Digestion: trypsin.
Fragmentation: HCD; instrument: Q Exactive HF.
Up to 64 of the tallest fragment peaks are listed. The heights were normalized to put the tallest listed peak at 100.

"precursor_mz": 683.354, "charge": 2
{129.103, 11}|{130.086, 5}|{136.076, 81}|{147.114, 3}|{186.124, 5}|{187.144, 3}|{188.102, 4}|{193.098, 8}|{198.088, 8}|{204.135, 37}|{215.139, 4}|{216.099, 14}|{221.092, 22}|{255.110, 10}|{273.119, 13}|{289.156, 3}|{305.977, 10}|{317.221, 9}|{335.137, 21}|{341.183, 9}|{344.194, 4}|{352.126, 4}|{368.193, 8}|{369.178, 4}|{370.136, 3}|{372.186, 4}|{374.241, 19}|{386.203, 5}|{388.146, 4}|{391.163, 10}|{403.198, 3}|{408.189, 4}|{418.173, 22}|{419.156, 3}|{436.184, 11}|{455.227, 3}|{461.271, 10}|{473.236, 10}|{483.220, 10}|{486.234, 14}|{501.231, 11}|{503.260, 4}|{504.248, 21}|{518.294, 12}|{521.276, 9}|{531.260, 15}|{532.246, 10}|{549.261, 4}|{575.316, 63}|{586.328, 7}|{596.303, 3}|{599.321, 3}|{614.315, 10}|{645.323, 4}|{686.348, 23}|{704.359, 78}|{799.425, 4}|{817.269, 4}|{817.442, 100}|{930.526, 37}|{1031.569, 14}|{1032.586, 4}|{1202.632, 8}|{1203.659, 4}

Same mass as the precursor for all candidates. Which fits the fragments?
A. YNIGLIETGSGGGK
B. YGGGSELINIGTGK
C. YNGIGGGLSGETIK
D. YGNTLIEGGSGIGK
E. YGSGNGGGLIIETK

Best fit: D

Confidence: 0.99
Interpreted peaks: 129.10 is y(1)-H2O; 130.09 is y(1)-NH3; 136.08 is Y immonium; 147.11 is y(1); 186.12 is y(2)-H2O; 187.14 is internal-TL-CO; 188.10 is internal-NT-CO; 193.10 is a(2); 198.09 is internal-NT-H2O; 204.14 is y(2); 215.14 is internal-TL; 216.10 is internal-NT; 221.09 is b(2); 255.11 is internal-GNT-H2O; 273.12 is internal-GNT; 317.22 is y(3); 335.14 is b(3); 374.24 is y(4); 386.20 is internal-GNTL; 408.19 is a(4); 418.17 is b(4)-H2O; 419.16 is b(4)-NH3; 436.18 is b(4); 461.27 is y(5); 518.29 is y(6); 531.26 is b(5)-H2O; 532.25 is b(5)-NH3; 575.32 is y(7); 645.32 is b(6)-NH3; 686.35 is y(8)-H2O; 704.36 is y(8); 799.43 is y(9)-H2O; 817.44 is y(9); 930.53 is y(10); 1031.57 is y(11); 1202.63 is y(13)